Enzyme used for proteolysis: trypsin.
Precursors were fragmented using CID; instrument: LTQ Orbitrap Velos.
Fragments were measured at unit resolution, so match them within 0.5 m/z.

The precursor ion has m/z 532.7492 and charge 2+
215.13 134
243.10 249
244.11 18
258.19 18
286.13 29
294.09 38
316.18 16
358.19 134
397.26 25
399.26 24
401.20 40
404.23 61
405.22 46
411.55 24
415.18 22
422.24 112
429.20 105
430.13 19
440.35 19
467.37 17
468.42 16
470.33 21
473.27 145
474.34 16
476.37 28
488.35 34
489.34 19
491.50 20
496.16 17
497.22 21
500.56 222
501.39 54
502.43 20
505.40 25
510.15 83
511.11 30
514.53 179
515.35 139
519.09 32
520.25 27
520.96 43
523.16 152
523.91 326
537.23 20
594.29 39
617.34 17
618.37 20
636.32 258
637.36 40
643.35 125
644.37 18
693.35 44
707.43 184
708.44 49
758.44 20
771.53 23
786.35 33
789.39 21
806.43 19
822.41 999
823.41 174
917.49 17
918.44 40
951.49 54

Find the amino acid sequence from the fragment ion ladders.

The neutral mass of the precursor (m/z 532.7492, 2+) is 1063.484 Da.

Start at 19.018 (water plus a proton) and follow the y series from the C-terminus:
y2 294.09: +275.07 = possibly C(+71.04) + T, or F + K/Q, or K/Q + M(+15.99) (order not shown)
y3 422.24: +128.15 = K/Q
y4 537.23: +114.99 = D
y5 636.32: +99.09 = V
y6 707.43: +71.11 = A
y7 822.41: +114.98 = D
y8 951.49: +129.08 = E
From the final y ion to the full peptide (MH+): 113.00 = L/I

Series: b; read from: N-terminus; start: a proton (1.007):
b2 243.10: +242.09 = possibly E + L/I, or K/Q + N (order not shown)
b3 358.19: +115.09 = D
b4 429.20: +71.01 = A
b6 643.35: +214.15 = possibly D + V, or L/I + T (order not shown)
b7 771.53: +128.18 = K/Q
b8 918.44: +146.91 = possibly F, or M(+15.99)
From the final b ion to the whole peptide (MH+ minus water): 128.04 = K/Q

Partial sequence: LEDAVD(K/Q)<146.91>(K/Q). Each L may be isoleucine.

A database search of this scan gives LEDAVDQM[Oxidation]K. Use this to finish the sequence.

The gap of 146.91 is M[Oxidation], calculated 147.035.
Total: 1063.486 Da calculated, 1063.484 Da from the precursor.

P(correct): 0.99
Peak identities:
- a2, 215.13
- b2, 243.10
- y2, 294.09
- b3, 358.19
- a4, 401.20
- y3-H2O, 404.23
- y3, 422.24
- b4, 429.20
- b4 iso1, 430.13
- y8++, 476.37
- precursor-H2O++, 523.91
- y4, 537.23
- y5-H2O, 618.37
- y5, 636.32
- y5 iso1, 637.36
- b6, 643.35
- b6 iso1, 644.37
- y6, 707.43
- y6 iso1, 708.44
- b7, 771.53
- y7, 822.41
- y7 iso1, 823.41
- b8, 918.44
- y8, 951.49